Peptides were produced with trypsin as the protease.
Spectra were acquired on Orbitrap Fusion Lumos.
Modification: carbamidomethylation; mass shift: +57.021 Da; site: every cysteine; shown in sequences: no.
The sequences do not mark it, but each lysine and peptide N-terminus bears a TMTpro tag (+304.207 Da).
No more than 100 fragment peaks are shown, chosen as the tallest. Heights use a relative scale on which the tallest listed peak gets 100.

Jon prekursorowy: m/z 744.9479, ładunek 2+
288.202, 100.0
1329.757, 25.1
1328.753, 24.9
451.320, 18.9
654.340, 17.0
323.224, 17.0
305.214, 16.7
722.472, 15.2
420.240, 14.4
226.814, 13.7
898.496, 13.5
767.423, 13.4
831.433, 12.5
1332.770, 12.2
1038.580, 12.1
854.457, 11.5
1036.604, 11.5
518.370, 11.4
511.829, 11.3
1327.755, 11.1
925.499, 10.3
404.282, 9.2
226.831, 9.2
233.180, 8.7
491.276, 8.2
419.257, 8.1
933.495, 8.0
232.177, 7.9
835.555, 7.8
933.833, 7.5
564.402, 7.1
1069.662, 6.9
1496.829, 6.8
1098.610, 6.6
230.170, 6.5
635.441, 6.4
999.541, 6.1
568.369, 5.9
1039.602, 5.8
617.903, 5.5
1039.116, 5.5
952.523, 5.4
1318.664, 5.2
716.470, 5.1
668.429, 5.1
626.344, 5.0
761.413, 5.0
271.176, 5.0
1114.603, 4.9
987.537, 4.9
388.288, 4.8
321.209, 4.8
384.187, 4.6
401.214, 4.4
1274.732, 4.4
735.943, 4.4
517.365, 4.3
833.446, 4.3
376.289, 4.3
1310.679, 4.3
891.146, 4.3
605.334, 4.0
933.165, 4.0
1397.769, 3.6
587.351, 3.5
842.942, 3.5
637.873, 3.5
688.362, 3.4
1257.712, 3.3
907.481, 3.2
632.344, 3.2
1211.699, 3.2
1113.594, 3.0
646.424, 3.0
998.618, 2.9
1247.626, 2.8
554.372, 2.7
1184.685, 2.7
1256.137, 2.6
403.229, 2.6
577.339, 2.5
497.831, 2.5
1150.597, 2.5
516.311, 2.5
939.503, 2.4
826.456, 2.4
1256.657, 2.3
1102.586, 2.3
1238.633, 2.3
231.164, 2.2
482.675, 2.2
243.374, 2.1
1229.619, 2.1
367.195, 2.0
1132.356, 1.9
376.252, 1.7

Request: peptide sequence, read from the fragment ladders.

Taking the precursor at m/z 744.9479 with its charge of 2+, we get a neutral mass of 1487.881 Da.

y series, C-terminal residue first, counted from water plus a proton (19.018):
y1 451.320: +432.302 = K(+304.21)
y2 564.402: +113.082 = L/I
y3 635.441: +71.039 = A
y4 722.472: +87.031 = S
y5 835.555: +113.083 = L/I
y6 998.618: +163.063 = Y
y7 1069.662: +71.044 = A
Taking the last y ion from MH+ leaves 419.23 = D with the terminal +304.21

In the b series, reading runs from the N-terminus and begins at a proton (1.007):
b1 420.240: +419.233 = D with the terminal +304.21
b2 491.276: +71.036 = A
b3 654.340: +163.064 = Y
b4 767.423: +113.083 = L/I
b5 854.457: +87.034 = S
b6 925.499: +71.042 = A
b7 1038.580: +113.081 = L/I
Step from the final b ion to the whole peptide (MH+ - H2O): 432.30 = K(+304.21)

Peptide match DAYLSALK; calc. mass 1487.884 Da. The steps do not tell L from I, so the letters chosen there are not shown by the ladders.

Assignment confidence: 0.99
Fragment annotation: {"305.214": "intact tag", "420.240": "b1", "451.320": "y1", "491.276": "b2", "564.402": "y2", "626.344": "a3", "635.441": "y3", "654.340": "b3", "722.472": "y4", "735.943": "precursor-H2O^2+", "767.423": "b4", "826.456": "a5", "835.555": "y5", "854.457": "b5", "907.481": "b6-H2O", "925.499": "b6", "998.618": "y6", "1038.580": "b7", "1069.662": "y7"}
Apparently also in the isolation window: KVGEIVTPISSIPER, charge 3, m/z 745.12; its peaks: y3 401.214, y6 688.362, y8 898.496, y9 999.541, y10 1098.610, y11 1211.699, y13 1397.769, y14 1496.829